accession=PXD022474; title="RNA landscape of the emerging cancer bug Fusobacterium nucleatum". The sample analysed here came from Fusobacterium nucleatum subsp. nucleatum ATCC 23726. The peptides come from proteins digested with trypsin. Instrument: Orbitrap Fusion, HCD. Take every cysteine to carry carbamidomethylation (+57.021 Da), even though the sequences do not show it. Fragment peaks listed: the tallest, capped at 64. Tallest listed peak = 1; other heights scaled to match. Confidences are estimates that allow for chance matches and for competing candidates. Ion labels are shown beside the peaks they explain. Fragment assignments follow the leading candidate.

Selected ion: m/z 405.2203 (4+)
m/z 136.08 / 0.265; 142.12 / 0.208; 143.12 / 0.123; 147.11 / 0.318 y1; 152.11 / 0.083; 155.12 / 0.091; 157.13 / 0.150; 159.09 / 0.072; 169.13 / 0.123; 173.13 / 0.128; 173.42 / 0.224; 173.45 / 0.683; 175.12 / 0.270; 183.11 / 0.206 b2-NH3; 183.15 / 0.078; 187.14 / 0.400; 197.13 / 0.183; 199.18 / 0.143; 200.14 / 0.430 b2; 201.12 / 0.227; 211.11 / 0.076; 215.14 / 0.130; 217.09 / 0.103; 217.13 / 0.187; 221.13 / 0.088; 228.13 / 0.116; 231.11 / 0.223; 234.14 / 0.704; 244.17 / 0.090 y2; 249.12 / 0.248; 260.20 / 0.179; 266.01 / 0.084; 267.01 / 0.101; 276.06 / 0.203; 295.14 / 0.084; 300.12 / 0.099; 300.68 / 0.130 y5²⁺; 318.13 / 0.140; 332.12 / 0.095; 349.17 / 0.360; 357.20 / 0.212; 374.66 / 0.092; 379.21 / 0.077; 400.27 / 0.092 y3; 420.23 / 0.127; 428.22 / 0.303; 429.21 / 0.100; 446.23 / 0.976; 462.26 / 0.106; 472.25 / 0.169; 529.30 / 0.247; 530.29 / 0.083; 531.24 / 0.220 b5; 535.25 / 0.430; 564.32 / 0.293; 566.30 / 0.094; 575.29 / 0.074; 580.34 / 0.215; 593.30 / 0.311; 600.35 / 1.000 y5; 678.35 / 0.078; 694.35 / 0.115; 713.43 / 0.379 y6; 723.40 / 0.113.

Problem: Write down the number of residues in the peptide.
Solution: Length: 14 residues.

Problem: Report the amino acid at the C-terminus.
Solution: Lysine, K.

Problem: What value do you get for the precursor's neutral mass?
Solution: By the relation M = (m/z − 1.00728) × 4, M is 1616.852 Da.

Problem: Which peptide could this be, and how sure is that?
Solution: AKSEDFNLLAERPK
Match confidence: 99%